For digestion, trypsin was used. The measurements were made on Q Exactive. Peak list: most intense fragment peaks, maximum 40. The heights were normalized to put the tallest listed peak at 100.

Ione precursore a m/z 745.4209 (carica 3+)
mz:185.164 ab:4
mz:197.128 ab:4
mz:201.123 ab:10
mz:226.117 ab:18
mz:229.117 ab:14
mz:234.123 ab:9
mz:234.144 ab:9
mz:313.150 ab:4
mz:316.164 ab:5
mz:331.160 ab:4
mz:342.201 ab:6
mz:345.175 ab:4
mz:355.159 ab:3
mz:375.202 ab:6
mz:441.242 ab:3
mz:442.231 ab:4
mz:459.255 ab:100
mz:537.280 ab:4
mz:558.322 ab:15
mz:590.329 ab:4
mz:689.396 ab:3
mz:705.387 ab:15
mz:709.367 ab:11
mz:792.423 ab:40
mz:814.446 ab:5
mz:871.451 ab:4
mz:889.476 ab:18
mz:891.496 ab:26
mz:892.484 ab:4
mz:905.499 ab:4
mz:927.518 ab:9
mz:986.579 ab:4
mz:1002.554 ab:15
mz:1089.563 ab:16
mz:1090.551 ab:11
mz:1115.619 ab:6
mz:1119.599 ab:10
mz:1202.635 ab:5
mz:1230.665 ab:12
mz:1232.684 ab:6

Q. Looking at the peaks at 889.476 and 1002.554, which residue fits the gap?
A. The gap equals 113.078 and corresponds to leucine or isoleucine (L/I), which has a residue mass of 113.084.

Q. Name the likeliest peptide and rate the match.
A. FKNSIVEALIDIVSFVPQSK
ID confidence: confident

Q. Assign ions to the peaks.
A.
mz,ion
234.144,y2 +SK
459.255,y4 +PQ
558.322,y5 +V
705.387,y6 +F
792.423,y7 +S
891.496,y8 +V
1119.599,y10 +DI
1232.684,y11 +I
590.329,b5
689.396,b6 +V
889.476,b8 +EA
1002.554,b9 +L
1230.665,b11 +ID
345.175,y3-NH3
441.242,y4-H2O
442.231,y4-NH3
814.446,y15-NH3^2
197.128,internal-VP
201.123,internal-SI
226.117,internal-PQ
229.117,internal-VE
313.150,internal-PQS
342.201,internal-IVE

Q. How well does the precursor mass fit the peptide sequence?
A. The error is +2.3 ppm relative to the theoretical m/z of 745.4192.

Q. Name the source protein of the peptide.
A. Coatomer subunit gamma (SEC21, P32074), residues 432 to 451.

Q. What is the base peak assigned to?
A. You are looking at y4 at m/z 459.255, which corresponds to the last 4 residues (PQSK), charge 1+.